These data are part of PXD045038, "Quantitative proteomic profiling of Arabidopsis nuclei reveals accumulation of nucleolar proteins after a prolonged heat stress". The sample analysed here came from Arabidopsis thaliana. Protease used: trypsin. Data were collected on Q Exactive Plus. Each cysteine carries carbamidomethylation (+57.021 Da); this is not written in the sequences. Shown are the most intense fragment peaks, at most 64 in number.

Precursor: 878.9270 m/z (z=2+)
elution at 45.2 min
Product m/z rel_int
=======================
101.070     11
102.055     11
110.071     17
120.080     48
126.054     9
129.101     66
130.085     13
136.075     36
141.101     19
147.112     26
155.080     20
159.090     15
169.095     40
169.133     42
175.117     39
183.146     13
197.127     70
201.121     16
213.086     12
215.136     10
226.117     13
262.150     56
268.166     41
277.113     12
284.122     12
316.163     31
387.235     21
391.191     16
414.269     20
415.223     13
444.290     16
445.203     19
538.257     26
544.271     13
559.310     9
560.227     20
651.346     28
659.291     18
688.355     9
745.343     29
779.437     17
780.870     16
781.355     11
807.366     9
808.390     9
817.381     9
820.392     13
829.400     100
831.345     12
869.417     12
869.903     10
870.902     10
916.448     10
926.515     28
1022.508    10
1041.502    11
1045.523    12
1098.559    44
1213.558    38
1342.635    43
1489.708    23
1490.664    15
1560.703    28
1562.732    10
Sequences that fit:
- VPAFEDGDFKIFESR: 0.50
- VPAFEDGDFKLFESR: 0.50
Matched peaks for the first candidate: [(829.40, "y14 2+"), (197.13, "b2"), (262.15, "y2"), (120.08, "imm F"), (1098.56, "y9"), (1342.64, "y11"), (169.13, "a2"), (268.17, "b3"), (169.10, "internal PA"), (175.12, "y1"), (316.16, "internal PAF"), (745.34, "y12 2+"), (926.52, "y7"), (1560.70, "y13"), (651.35, "y5"), (538.26, "y4"), (1489.71, "y12"), (445.20, "internal PAFE"), (141.10, "internal PA-CO"), (659.29, "b6"), (779.44, "y6"), (391.19, "y3"), (780.87, "y13 2+"), (544.27, "b5"), (820.39, "y14-H2O 2+"), (831.35, "b8"), (102.06, "imm E")]